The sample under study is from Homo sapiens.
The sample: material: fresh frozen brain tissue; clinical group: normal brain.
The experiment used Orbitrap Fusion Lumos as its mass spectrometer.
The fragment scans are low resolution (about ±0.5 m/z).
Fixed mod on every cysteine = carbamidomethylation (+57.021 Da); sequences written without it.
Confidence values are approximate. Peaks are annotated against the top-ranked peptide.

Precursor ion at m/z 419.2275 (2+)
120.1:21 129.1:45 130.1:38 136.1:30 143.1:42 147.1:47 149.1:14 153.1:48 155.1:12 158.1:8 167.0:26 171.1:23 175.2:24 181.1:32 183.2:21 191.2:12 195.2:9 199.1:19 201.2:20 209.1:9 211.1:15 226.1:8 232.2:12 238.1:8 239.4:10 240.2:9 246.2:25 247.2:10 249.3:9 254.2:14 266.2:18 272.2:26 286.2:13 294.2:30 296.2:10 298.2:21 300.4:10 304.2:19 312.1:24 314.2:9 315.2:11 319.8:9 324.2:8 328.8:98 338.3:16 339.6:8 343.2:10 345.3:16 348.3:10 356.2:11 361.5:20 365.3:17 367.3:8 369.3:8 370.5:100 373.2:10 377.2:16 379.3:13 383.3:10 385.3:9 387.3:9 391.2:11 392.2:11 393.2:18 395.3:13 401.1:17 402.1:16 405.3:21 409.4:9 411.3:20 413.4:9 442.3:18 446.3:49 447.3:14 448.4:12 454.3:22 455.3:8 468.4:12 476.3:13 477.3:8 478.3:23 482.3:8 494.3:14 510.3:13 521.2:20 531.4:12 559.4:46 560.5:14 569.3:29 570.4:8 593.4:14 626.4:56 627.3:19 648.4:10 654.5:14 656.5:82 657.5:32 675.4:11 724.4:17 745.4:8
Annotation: 370.5 parent-H3PO4++, 328.8 y_6++, 656.5 y_6, 446.3 y_4, 147.1 y_1, 559.4 y_5, 129.1 y_1-H2O, 657.5 y_6 13C, 181.1 b_2-H3PO4, 294.2 b_3-H3PO4, 246.2 y_2, 345.3 y_3, 560.5 y_5 13C, 593.4 b_6-H3PO4, 494.3 b_5-H3PO4, 447.3 y_4 13C, 395.3 b_4-H3PO4, 392.2 b_3
Ranked matches: {"T(+79.97)PITVVK": "99%"}
Calculated monoisotopic mass: 836.4409 Da
Precursor mass error: -0.5 ppm
Intensity explained: 35%
Cleavages seen: 6 of 6
Residues the ladder does not order: none